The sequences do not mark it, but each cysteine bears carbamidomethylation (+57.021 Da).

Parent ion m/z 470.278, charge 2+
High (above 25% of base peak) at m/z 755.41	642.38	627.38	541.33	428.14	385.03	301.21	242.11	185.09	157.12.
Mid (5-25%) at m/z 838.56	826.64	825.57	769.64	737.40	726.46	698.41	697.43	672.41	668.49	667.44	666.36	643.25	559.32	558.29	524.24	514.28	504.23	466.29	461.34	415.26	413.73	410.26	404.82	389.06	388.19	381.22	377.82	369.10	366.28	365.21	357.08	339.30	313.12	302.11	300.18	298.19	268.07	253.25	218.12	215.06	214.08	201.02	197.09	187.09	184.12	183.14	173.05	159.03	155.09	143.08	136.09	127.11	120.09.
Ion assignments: 242.11: y2 +GR[Label:13C(6)15N(4)] | 357.08: y3 +D | 428.14: y4 +A | 541.33: y5 +L | 642.38: y6 +T | 755.41: y7 +L | 298.19: b3 +ALL | 698.41: b7 | 524.24: y5-NH3 | 381.22: b4-H2O | 157.12: a2 | 185.09: y1 or b2 | 737.40: b8-H2O or y7-H2O | 461.34: precursor-H2O++ | 643.25: y6 isotope
Potential peptides:
#1 ALLTLADGR[Label:13C(6)15N(4)]: 0.99
Modifications: a heavy SILAC label on R9 | Formula: C34[13C]6H72N8[15N]4O13 | Cleavages seen: 6 of 8 | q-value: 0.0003 | From protein: Annexin A3 (ANXA3, P12429) | Species: Homo sapiens

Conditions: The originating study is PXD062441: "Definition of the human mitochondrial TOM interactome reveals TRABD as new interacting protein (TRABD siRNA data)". The sample under study is from Homo sapiens. Sample conditions: strain: HEK293 Flp-In T-REx; material: whole cell lysate; medium: SILAC DMEM high glucose with 10% dialyzed FBS; time: 72 h after siRNA transfection; silac mix: TRABD siRNA versus non-targeting siRNA. Enzyme used for proteolysis: trypsin. The instrument in this experiment was Orbitrap Ascend; ions were fragmented by HCD. Fragment m/z values are accurate only to about 0.5.